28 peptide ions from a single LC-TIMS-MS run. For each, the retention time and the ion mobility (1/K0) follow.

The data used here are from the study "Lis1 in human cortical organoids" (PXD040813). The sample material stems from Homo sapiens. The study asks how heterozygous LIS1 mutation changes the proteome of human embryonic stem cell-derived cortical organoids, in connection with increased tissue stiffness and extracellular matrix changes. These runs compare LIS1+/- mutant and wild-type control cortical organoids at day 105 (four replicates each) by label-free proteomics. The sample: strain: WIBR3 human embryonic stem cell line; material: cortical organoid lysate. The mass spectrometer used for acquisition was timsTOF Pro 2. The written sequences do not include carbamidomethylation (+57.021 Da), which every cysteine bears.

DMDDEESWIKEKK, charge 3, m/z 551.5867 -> 1/K0 0.780, RT 29.6 min
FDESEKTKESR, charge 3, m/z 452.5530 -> 1/K0 0.763, RT 3.7 min
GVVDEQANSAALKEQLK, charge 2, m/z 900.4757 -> 1/K0 1.089, RT 33.6 min
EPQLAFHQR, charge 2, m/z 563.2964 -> 1/K0 0.873, RT 18.1 min
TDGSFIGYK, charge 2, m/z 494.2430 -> 1/K0 0.795, RT 28.6 min
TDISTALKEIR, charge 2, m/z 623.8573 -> 1/K0 0.941, RT 43.9 min
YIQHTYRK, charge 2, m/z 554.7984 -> 1/K0 0.862, RT 3.5 min
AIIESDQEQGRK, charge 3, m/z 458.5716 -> 1/K0 0.724, RT 8.4 min
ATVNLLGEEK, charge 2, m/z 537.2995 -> 1/K0 0.837, RT 32.6 min
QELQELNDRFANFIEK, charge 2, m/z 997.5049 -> 1/K0 1.138, RT 59.3 min
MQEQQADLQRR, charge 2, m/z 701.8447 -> 1/K0 0.950, RT 8.5 min
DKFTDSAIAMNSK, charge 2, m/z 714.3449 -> 1/K0 0.950, RT 29.2 min
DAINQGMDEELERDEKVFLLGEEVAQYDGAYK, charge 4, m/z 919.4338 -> 1/K0 0.976, RT 87.1 min
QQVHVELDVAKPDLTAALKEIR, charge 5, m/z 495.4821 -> 1/K0 0.828, RT 62.5 min
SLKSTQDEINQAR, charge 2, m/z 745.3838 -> 1/K0 0.957, RT 14.8 min
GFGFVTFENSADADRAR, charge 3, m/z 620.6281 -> 1/K0 0.876, RT 51.6 min
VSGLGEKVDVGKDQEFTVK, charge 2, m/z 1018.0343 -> 1/K0 1.191, RT 37.9 min
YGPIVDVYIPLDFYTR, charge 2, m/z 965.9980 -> 1/K0 1.125, RT 91.2 min
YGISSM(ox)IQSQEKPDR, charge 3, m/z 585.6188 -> 1/K0 0.830, RT 23.5 min
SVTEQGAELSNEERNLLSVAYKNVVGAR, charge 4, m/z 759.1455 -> 1/K0 0.952, RT 72.1 min
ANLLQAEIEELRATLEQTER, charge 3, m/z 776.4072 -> 1/K0 0.885, RT 94.3 min
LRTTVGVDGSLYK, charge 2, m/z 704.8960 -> 1/K0 0.961, RT 32.4 min
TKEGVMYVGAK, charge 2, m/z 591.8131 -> 1/K0 0.888, RT 13.9 min
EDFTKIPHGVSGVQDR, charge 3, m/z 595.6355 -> 1/K0 0.792, RT 33.5 min
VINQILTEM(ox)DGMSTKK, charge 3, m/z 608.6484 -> 1/K0 0.838, RT 35.0 min
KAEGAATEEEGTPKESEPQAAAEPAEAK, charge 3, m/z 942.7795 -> 1/K0 1.035, RT 18.1 min
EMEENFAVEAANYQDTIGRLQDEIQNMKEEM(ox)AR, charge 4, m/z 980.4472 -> 1/K0 1.009, RT 75.6 min
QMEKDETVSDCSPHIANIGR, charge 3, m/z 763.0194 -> 1/K0 0.971, RT 29.7 min